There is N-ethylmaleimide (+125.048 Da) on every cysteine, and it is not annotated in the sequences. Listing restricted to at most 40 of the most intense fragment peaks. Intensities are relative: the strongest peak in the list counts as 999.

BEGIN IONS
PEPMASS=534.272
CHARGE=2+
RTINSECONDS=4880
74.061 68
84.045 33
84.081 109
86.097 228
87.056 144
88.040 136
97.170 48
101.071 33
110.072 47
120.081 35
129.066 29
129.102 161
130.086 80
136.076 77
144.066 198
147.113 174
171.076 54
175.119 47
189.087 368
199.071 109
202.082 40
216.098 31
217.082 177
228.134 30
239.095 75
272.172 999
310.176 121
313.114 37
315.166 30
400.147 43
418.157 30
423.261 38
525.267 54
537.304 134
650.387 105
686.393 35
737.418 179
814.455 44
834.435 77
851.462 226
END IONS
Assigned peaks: y1 147.113, y2 310.176, y3 423.261, y4 537.304, y5 650.387, y6 737.418, y7 851.462, b2 217.082, b4 418.157, y1-18 129.102, y1-17 130.086, y7-17 834.435, b2-18 199.071, b3-18 313.114, b4-18 400.147, a1 88.040, a2 189.087, prec-18^2 525.267, internal NS 202.082, internal TN 216.098, internal IN 228.134, internal NSI 315.166, immonium T 74.061, immonium K-17 84.081, immonium L/I 86.097, immonium N 87.056, immonium Y 136.076
Likeliest peptide: DTNSINLYK 0.99
Calculated mass: 1066.5295 Da | Explained intensity: 64% | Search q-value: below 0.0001 | From protein: Exportin-1 (emb, Q9TVM2) | Species: Drosophila melanogaster | Order not shown by the fragments: D1-T2

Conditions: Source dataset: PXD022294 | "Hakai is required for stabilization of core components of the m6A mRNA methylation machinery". The biological material was derived from Drosophila melanogaster. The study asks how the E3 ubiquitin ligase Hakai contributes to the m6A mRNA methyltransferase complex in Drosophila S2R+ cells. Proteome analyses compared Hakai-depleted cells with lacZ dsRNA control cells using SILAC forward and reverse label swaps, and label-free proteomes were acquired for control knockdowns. Recorded for this sample: strain: S2R+; material: cells; genotype: control knockdown (lacZ dsRNA). The proteins were cleaved with trypsin. Which instrument and fragmentation? Q Exactive Plus and HCD.